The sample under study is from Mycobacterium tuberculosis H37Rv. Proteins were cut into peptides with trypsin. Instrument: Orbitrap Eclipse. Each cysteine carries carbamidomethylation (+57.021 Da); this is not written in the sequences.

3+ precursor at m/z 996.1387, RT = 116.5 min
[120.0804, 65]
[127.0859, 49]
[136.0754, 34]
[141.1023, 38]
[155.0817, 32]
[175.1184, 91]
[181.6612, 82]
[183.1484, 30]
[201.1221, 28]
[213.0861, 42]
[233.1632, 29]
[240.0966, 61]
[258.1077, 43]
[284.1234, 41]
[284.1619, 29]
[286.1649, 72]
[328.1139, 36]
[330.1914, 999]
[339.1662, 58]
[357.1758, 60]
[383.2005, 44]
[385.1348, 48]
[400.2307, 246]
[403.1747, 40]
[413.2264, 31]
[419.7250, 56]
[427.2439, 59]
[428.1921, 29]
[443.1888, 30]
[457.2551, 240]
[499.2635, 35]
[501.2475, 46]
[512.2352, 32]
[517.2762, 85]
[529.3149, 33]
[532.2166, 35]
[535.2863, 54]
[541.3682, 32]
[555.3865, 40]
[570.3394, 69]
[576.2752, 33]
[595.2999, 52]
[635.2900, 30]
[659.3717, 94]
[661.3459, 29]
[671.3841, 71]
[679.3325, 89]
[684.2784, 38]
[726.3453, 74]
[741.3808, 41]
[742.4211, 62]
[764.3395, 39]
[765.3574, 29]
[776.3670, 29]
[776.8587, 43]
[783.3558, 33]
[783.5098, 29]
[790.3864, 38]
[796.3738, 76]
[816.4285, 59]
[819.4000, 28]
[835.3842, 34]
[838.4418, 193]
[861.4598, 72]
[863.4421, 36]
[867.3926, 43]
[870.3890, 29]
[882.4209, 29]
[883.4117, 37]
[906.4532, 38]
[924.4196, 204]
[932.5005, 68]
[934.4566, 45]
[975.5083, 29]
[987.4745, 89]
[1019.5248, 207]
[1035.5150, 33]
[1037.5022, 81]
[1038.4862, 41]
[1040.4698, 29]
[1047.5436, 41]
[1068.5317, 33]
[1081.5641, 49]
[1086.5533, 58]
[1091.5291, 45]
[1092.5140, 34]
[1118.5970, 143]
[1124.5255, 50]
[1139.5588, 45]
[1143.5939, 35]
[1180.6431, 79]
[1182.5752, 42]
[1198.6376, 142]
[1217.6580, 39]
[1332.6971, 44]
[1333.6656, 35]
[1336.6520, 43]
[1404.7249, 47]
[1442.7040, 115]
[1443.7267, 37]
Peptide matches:
* NHMIVMPDADLDQAVDALIGAGYGSAGER (90%)
Chemical formula: C126H200N36O44S2; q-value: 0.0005; Protein match: methylmalonate-semialdehyde dehydrogenase (CoA acylating) (mmsA, O53816); Neutral mass: 2985.394 Da; Order not fixed by the main ion series: N1-V5, P7-V15, A17-L18, G24-E28
Peak identities: [(136.0754, "Y immonium"), (175.1184, "y1"), (501.2475, "y5-H2O"), (576.2752, "y6"), (595.2999, "b5"), (726.3453, "b6"), (796.3738, "y8"), (867.3926, "y9"), (883.4117, "b16^2"), (924.4196, "y10"), (1037.5022, "y11"), (1124.5255, "b22^2"), (1336.6520, "y14")]